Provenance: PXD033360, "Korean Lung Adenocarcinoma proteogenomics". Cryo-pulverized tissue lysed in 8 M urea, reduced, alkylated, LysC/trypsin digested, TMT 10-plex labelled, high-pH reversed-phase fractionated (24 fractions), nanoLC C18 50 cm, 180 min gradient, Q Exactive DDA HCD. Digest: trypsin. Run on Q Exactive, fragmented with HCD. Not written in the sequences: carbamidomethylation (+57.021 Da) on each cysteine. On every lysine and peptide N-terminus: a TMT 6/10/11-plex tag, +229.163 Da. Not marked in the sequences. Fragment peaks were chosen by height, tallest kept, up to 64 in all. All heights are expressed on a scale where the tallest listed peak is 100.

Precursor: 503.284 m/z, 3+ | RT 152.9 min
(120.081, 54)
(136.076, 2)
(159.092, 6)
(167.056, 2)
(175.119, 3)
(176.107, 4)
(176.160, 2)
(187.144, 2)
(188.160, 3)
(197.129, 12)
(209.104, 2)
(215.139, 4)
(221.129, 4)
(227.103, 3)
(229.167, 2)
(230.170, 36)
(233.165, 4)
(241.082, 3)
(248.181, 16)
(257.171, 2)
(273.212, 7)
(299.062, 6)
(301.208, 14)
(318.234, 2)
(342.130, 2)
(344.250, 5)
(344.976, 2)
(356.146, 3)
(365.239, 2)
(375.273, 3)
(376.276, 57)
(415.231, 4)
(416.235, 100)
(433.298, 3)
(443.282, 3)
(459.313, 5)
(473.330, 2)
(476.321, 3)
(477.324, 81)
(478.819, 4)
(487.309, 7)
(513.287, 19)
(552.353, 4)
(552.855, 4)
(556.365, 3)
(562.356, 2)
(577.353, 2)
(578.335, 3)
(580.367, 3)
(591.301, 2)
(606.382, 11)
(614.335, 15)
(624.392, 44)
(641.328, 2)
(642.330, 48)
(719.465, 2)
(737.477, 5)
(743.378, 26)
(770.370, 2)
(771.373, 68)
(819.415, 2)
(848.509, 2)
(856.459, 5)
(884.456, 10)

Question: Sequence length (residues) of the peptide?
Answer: Its length is 9 residues.

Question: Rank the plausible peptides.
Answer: ADPEELFTK [99%]

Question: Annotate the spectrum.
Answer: 416.24 -> b2+ | 477.32 -> y2+ | 771.37 -> b5+ | 376.28 -> y1+ | 120.08 -> imm. F | 642.33 -> b4+ | 624.39 -> y3+ | 230.17 -> cleaved tag | 743.38 -> a5+ | 513.29 -> b3+ | 614.34 -> a4+ | 301.21 -> b1+ | 606.38 -> y3-H2O+ | 884.46 -> b6+ | 273.21 -> a1+ | 856.46 -> a6+ | 737.48 -> y4+ | 459.31 -> y2-H2O+ | 227.10 -> internal-PE | 356.15 -> internal-PEE | 719.47 -> y4-H2O+ | 342.13 -> internal-DPE | 848.51 -> y5-H2O+

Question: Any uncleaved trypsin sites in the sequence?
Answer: Missed sites: 0.

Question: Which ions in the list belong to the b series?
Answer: b1, b2, b3, b4, b5 and b6.

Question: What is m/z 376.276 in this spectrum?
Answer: m/z 376.276: y1+, the last residue (K), charge 1+.

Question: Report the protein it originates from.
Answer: Serine/threonine-protein kinase 24 (STK24, Q9Y6E0), residues 30 to 38; number of other genes with the same peptide: 1.